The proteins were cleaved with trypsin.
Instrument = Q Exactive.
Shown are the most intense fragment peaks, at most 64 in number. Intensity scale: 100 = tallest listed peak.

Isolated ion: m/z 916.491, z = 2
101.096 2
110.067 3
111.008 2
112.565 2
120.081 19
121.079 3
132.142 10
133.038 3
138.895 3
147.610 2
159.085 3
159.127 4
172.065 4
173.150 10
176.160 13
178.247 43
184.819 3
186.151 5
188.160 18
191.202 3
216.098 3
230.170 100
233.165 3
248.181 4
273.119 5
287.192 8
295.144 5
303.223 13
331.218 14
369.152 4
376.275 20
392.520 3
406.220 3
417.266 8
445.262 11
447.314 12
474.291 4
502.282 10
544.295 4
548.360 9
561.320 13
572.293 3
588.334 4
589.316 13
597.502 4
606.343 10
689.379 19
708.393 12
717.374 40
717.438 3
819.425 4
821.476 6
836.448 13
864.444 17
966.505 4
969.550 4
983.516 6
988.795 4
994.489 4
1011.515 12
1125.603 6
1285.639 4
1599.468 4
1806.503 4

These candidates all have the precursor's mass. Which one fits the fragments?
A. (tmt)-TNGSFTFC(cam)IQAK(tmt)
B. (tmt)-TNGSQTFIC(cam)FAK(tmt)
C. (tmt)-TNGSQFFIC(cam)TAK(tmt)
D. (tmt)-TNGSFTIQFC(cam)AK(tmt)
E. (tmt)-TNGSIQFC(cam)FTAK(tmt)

Result: C, (tmt)-TNGSQFFIC(cam)TAK(tmt).

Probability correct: 99%
Fragment annotation:
ion	m/z
Imm-F	120.081
tag ion	230.170
GSQ internal	273.119
a1	303.223
b1	331.218
y1	376.275
a2	417.266
b2	445.262
y2	447.314
a3	474.291
b3	502.282
y3	548.360
a4	561.320
b4-NH3	572.293
b4	589.316
a5	689.379
y4	708.393
b5	717.374
y5	821.476
a6	836.448
b6	864.444
a7	983.516
b7-NH3	994.489
b7	1011.515